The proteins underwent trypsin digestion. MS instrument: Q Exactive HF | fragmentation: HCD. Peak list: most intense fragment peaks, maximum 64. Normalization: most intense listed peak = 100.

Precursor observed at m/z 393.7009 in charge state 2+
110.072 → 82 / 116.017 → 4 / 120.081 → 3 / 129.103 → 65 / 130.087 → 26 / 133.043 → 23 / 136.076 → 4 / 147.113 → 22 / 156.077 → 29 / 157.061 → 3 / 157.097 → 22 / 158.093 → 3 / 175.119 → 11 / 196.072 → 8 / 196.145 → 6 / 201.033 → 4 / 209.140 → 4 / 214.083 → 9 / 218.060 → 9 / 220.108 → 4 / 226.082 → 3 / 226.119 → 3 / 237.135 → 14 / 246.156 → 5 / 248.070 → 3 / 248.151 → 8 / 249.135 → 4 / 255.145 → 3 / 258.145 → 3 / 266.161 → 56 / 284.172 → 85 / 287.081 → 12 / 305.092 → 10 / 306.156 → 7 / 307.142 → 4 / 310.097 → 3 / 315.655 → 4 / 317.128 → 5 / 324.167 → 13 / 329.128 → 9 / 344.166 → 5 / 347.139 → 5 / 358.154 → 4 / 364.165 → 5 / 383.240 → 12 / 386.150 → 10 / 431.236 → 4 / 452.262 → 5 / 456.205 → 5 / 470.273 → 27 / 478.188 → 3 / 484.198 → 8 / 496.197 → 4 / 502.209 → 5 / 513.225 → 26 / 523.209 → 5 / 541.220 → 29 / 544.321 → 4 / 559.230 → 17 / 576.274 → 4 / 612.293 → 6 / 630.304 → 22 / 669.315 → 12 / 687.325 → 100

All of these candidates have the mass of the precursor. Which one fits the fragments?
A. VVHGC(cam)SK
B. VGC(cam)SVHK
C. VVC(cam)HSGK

Candidate B, VGC(cam)SVHK.

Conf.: near certain, 99%
What each peak is:
mz,ion
110.072,imm. H
129.103,a2
130.087,y1-NH3
133.043,imm. C(cam)
147.113,y1
157.097,b2
209.140,internal-VH-CO
218.060,internal-GC(cam)
237.135,internal-VH
248.070,internal-C(cam)S
266.161,y2-H2O
284.172,y2
287.081,internal-GC(cam)S-H2O
305.092,internal-GC(cam)S
306.156,internal-SVH-H2O
307.142,y5-NH3++
315.655,y5++
317.128,b3
324.167,internal-SVH
329.128,internal-C(cam)SV-H2O
344.166,y6++
347.139,internal-C(cam)SV
383.240,y3
386.150,b4-H2O
452.262,y4-H2O
470.273,y4
484.198,internal-C(cam)SVH
612.293,y5-H2O
630.304,y5
669.315,y6-H2O
687.325,y6